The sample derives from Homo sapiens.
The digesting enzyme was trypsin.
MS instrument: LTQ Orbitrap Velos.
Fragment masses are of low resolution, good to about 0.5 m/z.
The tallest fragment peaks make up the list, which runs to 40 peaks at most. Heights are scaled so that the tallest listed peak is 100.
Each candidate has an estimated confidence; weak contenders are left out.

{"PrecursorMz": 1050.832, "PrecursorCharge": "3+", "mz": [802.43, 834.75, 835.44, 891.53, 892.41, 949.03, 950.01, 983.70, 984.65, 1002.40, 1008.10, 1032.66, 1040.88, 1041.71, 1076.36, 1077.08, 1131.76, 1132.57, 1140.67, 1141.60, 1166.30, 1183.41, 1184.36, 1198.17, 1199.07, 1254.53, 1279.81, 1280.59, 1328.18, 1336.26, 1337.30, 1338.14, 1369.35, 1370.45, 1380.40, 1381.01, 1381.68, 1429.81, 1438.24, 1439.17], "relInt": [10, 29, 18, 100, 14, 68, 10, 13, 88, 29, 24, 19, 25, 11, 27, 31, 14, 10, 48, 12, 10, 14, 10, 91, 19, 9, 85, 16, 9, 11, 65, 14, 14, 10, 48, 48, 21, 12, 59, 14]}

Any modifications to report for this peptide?
Yes, it has a heavy SILAC label on R15 and a heavy SILAC label on K27.

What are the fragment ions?
802.43 y6, 891.53 y14²⁺, 949.03 y15²⁺, 984.65 y16²⁺, 1140.67 y19²⁺, 1198.17 y20²⁺, 1279.81 y21²⁺, 1337.30 y22²⁺, 1380.40 y23²⁺, 1438.24 y24²⁺, 1183.41 b11, 1254.53 b12, 1131.76 y19-H2O²⁺, 1184.36 b11 iso1

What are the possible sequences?
AGFDSDYDQALADIR[+10.0083]ENEQSLLEYLEK[+8.0142]
ID confidence: 99%

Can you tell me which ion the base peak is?
The signal at m/z 891.53 is annotated y14²⁺: the last 14 residues (IRENEQSLLEYLEK), charge 2+.

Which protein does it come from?
DNA mismatch repair protein Msh6 (MSH6, P52701), residues 931 to 957.